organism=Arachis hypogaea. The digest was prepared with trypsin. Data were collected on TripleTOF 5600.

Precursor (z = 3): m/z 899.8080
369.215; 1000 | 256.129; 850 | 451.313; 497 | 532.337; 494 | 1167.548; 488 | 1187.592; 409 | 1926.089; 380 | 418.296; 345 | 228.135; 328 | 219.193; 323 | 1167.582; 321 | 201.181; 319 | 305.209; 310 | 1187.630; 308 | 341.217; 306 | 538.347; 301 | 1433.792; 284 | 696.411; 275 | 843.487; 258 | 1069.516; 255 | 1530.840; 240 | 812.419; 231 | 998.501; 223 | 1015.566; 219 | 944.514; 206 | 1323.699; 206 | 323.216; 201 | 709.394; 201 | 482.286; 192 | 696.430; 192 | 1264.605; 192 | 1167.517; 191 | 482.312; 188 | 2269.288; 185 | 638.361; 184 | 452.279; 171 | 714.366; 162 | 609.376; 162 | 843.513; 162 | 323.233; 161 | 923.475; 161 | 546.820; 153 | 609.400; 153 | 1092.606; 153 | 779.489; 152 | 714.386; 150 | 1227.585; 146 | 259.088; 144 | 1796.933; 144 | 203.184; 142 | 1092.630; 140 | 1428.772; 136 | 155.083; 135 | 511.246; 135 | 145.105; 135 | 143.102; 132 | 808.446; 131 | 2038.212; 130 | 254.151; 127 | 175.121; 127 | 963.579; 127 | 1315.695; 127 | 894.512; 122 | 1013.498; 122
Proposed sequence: (itraq8)-FWAVDEDPPPFPTN(deam)TLNK(itraq8) [fairly confident, 95%]
Modifications: an iTRAQ 8-plex tag on the N-terminus, deamidation on N14 and an iTRAQ 8-plex tag on K18
Precursor mass error: +2.8 ppm
Observed mass: 2696.402 Da
Ions assigned: 305.209 cleaved tag, 451.313 y_1, 452.279 b_1, 546.820 y_7 2+, 638.361 b_2, 709.394 b_3, 779.489 y_4, 894.512 y_5, 923.475 b_5, 1092.630 y_7, 1167.548 b_7, 1264.605 b_8, 1433.792 y_10, 1530.840 y_11